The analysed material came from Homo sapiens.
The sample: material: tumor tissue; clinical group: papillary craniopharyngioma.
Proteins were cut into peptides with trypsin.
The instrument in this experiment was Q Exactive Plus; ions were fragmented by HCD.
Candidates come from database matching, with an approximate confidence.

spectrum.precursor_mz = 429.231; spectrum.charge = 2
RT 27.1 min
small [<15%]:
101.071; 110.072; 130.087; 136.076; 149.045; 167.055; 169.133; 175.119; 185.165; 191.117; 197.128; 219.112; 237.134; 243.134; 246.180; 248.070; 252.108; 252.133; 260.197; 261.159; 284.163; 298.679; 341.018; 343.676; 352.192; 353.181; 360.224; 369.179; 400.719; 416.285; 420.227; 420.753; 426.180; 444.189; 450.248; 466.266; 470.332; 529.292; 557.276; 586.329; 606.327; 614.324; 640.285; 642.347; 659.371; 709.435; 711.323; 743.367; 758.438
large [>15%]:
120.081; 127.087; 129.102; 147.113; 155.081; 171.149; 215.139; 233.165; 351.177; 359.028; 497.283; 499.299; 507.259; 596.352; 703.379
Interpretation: GPPVSC[Carbamidomethyl]IK
Posterior probability: 0.99
Cleavages seen: 7 of 7
Observed mass: 856.447 Da
Stretches of unproven order: none
Ions assigned:
127.087 → a2
703.379 → y6
155.081 → b2
147.113 → y1
507.259 → y4
129.102 → y1-H2O
444.189 → int PVSC[Carbamidomethyl]
130.087 → y1-NH3
606.327 → y5
400.719 → y7++
557.276 → int PVSC[Carbamidomethyl]I
352.192 → y6++
420.227 → y3
260.197 → y2
252.133 → b3
343.676 → y6-NH3++
Probably mixed in: FLVHNVK [z=2] - y2 246.180, b2 261.159, y3 360.224, b4 497.283, y5 596.352, y6 709.435